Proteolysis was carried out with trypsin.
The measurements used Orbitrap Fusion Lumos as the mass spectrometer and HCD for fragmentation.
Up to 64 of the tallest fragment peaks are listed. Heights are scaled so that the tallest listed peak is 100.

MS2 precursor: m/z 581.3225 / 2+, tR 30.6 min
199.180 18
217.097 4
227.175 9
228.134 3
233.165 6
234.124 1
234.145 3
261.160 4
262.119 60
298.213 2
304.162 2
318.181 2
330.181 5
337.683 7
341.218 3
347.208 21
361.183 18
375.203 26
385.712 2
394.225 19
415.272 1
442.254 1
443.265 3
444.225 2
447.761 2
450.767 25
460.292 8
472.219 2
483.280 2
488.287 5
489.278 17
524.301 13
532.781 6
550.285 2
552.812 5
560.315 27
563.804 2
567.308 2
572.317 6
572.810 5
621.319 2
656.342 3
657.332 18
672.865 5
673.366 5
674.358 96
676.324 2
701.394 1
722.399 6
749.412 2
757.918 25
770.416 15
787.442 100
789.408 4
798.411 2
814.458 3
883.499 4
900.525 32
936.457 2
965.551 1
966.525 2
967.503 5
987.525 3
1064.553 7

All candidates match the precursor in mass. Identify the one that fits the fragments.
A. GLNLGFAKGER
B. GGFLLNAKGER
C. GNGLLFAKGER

It's B: GGFLLNAKGER. b and y ions that find a matching peak: 7 for A, 17 for B and 7 for C.

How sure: very high
Fragment assignments:
internal LL-28: 199.180
internal LL: 227.175
internal LN: 228.134
internal FL-28: 233.165
a3: 234.124
internal FL: 261.160
b3: 262.119
y2: 304.162
internal GFL: 318.181
y6^2+: 337.683
internal LLN: 341.218
a4: 347.208
y3: 361.183
b4: 375.203
y7-17^2+: 385.712
y7^2+: 394.225
y8-17^2+: 442.254
y8^2+: 450.767
a5: 460.292
b5: 488.287
y4: 489.278
y9^2+: 524.301
y10^2+: 552.812
y5: 560.315
prec-18^2+: 572.317
prec-17^2+: 572.810
b7-17: 656.342
y6-17: 657.332
b7: 673.366
y6: 674.358
y7-17: 770.416
y7: 787.442
y8-17: 883.499
y8: 900.525
b10: 987.525